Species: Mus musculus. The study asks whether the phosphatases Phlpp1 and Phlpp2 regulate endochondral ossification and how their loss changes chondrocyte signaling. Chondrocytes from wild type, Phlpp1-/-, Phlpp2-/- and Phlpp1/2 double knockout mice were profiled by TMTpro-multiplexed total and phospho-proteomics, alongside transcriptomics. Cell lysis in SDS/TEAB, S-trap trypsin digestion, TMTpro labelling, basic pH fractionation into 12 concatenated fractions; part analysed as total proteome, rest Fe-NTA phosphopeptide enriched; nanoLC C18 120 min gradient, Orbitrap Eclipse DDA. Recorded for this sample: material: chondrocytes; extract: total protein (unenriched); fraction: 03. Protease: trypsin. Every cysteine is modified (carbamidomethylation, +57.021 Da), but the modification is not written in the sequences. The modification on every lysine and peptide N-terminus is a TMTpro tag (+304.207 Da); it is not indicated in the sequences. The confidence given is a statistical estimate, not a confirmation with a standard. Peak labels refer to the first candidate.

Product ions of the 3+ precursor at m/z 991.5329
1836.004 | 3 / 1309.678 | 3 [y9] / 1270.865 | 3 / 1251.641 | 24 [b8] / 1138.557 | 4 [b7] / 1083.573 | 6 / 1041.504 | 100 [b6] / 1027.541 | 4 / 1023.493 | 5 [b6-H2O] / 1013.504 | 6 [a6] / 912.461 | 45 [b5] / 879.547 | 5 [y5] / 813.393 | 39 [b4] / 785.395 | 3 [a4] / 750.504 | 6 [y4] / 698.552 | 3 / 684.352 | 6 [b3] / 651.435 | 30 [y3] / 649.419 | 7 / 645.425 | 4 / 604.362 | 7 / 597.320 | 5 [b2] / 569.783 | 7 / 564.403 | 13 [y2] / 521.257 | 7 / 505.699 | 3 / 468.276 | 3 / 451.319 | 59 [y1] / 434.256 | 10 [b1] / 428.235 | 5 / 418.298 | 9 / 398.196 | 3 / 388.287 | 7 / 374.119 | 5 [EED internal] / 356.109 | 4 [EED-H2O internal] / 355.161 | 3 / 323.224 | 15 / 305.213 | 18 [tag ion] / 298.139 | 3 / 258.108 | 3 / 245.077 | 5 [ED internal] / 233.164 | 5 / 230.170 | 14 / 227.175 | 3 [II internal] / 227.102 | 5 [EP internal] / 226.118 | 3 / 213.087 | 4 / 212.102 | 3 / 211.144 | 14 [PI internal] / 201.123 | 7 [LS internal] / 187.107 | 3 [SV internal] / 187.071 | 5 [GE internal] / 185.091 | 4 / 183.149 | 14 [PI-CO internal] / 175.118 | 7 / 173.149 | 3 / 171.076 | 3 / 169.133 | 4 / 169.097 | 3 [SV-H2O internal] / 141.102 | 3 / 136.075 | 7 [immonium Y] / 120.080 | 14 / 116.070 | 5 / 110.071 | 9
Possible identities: {"EYSEVEPIILSVGEEDEVSIK": "99%"}
Calculated mass: 2971.5775 Da
Intensity explained: 71%
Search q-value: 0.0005
Protein match: GDP-L-fucose synthase (Gfus, P23591)
Organism: Mus musculus
Order not fixed by the main ion series: I9-V12, G13-D16